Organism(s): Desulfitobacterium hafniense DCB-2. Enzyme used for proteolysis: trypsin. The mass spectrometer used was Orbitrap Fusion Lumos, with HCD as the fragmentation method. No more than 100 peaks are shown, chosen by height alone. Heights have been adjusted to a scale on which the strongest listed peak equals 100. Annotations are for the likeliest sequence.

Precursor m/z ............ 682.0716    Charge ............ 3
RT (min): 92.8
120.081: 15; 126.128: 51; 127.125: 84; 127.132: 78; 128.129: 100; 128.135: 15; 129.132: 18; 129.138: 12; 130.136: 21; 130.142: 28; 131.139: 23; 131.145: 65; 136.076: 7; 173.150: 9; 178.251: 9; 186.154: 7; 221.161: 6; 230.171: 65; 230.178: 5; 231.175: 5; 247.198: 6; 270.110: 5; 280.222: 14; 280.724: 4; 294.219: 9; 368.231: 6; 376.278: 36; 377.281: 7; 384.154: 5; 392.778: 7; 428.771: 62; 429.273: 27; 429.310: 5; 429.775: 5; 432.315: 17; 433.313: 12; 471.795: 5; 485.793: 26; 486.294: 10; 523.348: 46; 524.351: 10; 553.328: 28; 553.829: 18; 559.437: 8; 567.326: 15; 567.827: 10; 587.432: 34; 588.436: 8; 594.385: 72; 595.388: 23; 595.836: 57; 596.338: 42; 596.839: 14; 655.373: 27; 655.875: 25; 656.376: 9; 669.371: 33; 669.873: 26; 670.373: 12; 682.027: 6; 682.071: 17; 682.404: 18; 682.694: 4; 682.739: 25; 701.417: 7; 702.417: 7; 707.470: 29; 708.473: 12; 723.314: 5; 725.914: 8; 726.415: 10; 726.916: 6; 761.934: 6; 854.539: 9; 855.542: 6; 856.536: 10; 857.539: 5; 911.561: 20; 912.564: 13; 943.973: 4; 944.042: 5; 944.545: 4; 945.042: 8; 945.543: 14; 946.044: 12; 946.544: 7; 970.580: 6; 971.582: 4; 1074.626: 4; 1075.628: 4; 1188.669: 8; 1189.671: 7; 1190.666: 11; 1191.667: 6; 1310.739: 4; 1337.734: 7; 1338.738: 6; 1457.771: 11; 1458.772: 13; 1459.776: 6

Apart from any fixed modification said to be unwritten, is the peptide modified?
Yes. On the peptide: a TMT 6/10/11-plex tag on the N-terminus, a TMT 6/10/11-plex tag on K1 and a TMT 6/10/11-plex tag on K12.

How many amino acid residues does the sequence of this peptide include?
The peptide is 12 residues long.

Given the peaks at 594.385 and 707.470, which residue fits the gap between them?
It works out to 113.085, which fits leucine or isoleucine (L/I) (residue mass 113.084).

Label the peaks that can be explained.
imm(F) (120.081) | reporter (126.128) | reporter (127.125) | reporter (127.132) | reporter (128.129) | reporter (128.135) | reporter (129.132) | reporter (129.138) | reporter (130.136) | reporter (130.142) | reporter (131.139) | reporter (131.145) | imm(Y) (136.076) | tag ion (230.171) | tag ion isotope (231.175) | internal PGD (270.110) | b1 2+ (294.219) | y1 (376.278) | y1 isotope (377.281) | internal PGDN (384.154) | b4 2+ (428.771) | b4 2+ isotope (429.273) | b4 2+ 2nd isotope (429.775) | b5 2+ (485.793) | b5 2+ isotope (486.294) | y2 (523.348) | y2 isotope (524.351) | a1 (559.437) | b6 2+ (567.326) | b6 2+ isotope (567.827) | b1 (587.432) | b1 isotope (588.436) | y3 (594.385) | y3 isotope (595.388) | b7 2+ (595.836) | b7 2+ isotope (596.338) | b7 2+ 2nd isotope (596.839) | b8 2+ (669.371) | b8 2+ isotope (669.873) | b8 2+ 2nd isotope (670.373) | p 3+ (682.071) | p 3+ isotope (682.404) | p 3+ 2nd isotope (682.739) | y4 (707.470) | y4 isotope (708.473) | b9 2+ (725.914) | b9 2+ isotope (726.415) | b9 2+ 2nd isotope (726.916) | y5 (854.539) | y5 isotope (855.542) | b4 (856.536) | b4 isotope (857.539) | y6 (911.561) | y6 isotope (912.564) | b5 (970.580) | b5 isotope (971.582) | y7 (1074.626) | y7 isotope (1075.628) | y8 (1188.669) | y8 isotope (1189.671) | b7 (1190.666) | b7 isotope (1191.667) | b8 (1337.734) | b8 isotope (1338.738) | y11 (1457.771) | y11 isotope (1458.772) | y11 2nd isotope (1459.776)

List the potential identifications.
[+229.1629]-K[+229.1629]PGDNYGFIAFK[+229.1629]
Match confidence: firm, 99%
Next best: none found

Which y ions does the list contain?
y1, y2, y3, y4, y5, y6, y7, y8 and y11.

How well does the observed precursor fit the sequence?
Computed m/z 682.0660, giving +8.2 ppm error.

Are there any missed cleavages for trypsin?
None present.